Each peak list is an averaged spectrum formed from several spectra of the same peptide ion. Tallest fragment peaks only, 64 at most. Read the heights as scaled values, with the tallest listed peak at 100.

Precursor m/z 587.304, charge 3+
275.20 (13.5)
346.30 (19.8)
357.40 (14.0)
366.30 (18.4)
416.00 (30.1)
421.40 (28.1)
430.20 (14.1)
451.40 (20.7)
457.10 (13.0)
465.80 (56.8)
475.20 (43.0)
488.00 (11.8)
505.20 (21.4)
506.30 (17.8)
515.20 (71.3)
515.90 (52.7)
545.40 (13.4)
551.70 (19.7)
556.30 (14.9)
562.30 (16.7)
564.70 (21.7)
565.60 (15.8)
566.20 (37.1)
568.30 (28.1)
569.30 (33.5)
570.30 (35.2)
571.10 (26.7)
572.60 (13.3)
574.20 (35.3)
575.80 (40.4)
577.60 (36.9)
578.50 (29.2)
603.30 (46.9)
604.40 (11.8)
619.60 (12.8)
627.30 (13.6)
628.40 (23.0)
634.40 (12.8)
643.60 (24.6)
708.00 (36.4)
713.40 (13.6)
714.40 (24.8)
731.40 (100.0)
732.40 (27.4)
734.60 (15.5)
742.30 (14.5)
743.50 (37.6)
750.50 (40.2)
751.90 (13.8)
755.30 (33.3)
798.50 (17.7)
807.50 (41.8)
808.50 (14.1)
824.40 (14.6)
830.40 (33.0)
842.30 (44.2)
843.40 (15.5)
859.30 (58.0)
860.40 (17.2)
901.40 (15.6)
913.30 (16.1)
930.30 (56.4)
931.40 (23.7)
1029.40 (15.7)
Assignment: LGGNYGPTVAVQQEAQK
Probability correct: 99%
Calculated mass: 1758.8901 Da; Source protein: Branched-chain-amino-acid aminotransferase, mitochondrial (Bcat2, O35854)
Ions assigned:
* 275.20 = y2
* 346.30 = y3
* 366.30 = y6++
* 421.40 = b9-H2O++
* 430.20 = b9++
* 451.40 = y8++
* 465.80 = b10++
* 475.20 = y4
* 505.20 = b5
* 515.20 = b11++
* 562.30 = b6
* 570.30 = b12-H2O++
* 603.30 = y5
* 604.40 = y5 M+1
* 628.40 = y12++
* 634.40 = b13-H2O++
* 643.60 = b13++
* 708.00 = b14++
* 731.40 = y6
* 732.40 = y6 M+1
* 742.30 = b8-H2O
* 743.50 = b15++
* 798.50 = b16-H2O++
* 807.50 = b16++
* 824.40 = y16++
* 830.40 = y7
* 859.30 = b9
* 860.40 = b9 M+1
* 901.40 = y8
* 930.30 = b10
* 931.40 = b10 M+1
* 1029.40 = b11

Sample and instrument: The sample was taken from Rattus norvegicus. The fragmentation method was CID. MS2 resolution: low (0.5 m/z tolerance).